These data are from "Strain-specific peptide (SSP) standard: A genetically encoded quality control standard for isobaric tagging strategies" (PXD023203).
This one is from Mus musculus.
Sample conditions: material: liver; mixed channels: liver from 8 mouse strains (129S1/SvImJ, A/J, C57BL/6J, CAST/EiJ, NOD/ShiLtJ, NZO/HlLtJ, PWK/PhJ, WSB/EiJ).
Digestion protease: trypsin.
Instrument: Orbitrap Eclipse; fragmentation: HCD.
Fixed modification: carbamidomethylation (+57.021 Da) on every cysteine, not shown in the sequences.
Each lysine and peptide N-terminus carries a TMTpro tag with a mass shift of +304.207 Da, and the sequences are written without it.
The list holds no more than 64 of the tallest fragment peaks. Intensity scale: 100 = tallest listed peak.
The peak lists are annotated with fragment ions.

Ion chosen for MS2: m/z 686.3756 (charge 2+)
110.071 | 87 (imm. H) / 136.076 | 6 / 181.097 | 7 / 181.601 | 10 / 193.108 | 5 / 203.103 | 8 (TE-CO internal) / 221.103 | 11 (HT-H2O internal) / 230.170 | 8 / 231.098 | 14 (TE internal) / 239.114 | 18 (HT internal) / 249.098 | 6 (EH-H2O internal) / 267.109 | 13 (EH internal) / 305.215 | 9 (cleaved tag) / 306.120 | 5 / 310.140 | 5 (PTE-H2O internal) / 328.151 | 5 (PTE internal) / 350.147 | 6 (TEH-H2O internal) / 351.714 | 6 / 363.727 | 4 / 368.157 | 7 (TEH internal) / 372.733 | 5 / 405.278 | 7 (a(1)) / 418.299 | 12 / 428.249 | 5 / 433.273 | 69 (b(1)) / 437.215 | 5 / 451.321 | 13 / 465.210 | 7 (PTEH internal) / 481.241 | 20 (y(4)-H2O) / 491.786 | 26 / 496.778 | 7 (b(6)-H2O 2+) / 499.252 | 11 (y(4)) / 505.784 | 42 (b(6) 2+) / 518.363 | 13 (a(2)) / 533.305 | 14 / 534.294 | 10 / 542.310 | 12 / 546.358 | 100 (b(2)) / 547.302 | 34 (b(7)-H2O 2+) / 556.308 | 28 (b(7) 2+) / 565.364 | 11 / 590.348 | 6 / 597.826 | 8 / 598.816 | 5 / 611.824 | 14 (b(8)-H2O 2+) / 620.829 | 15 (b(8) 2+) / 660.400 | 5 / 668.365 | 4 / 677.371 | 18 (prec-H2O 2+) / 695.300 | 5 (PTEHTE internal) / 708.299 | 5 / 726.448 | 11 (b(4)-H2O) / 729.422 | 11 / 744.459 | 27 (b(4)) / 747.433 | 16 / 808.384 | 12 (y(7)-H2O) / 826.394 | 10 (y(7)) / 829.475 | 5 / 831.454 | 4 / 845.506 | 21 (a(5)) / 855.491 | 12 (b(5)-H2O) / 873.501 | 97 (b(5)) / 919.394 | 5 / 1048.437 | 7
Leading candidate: QLPTEHTEL
Certainty: near certain, 99%
PTMs: only the fixed ones | Theoretical neutral mass: 1370.7366 Da | Precursor error: +0.0 ppm | Bonds covered: 7 of 8 | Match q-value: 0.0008 | Protein match: Carboxylesterase 1E (Ces1e, Q64176) | Protein positions: 554-562 | Taxon: Mus musculus | Observed mass: 1370.737 Da | Order taken from the database: P3-T4